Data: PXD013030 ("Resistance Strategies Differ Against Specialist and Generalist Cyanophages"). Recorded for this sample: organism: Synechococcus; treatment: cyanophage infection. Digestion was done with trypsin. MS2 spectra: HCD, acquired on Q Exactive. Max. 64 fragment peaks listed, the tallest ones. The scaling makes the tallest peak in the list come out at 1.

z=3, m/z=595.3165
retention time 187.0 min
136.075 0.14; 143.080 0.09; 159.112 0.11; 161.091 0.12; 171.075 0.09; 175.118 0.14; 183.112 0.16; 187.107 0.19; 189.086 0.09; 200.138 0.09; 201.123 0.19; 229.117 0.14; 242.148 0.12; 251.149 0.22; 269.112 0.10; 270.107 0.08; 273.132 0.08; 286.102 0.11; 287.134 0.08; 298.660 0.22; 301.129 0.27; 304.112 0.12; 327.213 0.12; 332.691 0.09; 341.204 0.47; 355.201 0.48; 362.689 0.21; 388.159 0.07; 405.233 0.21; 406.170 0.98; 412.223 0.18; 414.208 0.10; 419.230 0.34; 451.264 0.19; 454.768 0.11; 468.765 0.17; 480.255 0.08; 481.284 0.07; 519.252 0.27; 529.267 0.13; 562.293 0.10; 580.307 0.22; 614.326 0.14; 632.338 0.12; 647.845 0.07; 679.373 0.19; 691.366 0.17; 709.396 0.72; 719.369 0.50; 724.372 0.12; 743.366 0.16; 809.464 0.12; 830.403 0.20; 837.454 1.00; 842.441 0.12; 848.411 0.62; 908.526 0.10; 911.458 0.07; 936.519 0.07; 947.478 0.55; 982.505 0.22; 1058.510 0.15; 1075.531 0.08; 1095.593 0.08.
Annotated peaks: [(136.075, "immonium Y"), (183.112, "int SL-H2O"), (201.123, "int SL"), (229.117, "int DI"), (242.148, "int IQ"), (251.149, "int IH"), (269.112, "y2"), (270.107, "int PGD"), (273.132, "int HY-CO"), (298.660, "b6^2"), (301.129, "int HY"), (327.213, "b3"), (355.201, "b7^2"), (388.159, "y3-H2O"), (406.170, "y3"), (419.230, "b8^2"), (451.264, "int SLIH"), (468.765, "b9^2"), (481.284, "b5"), (519.252, "y4"), (529.267, "y9-H2O^2"), (614.326, "y5-H2O"), (632.338, "y5"), (709.396, "b7"), (719.369, "y6"), (809.464, "a8"), (830.403, "y7-H2O"), (837.454, "b8"), (848.411, "y7"), (908.526, "a9"), (936.519, "b9"), (947.478, "y8"), (1058.510, "y9-NH3"), (1075.531, "y9")]
Putative IDs: {"GRLPGDIQVESLIHYS": 0.99}
PTMs: none
Elemental formula: C79H126N22O25
Mass error: +0.7 ppm
Explained intensity: 68%
Backbone bonds with an ion: 11 of 15
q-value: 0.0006
Precursor neutral mass: 1782.928 Da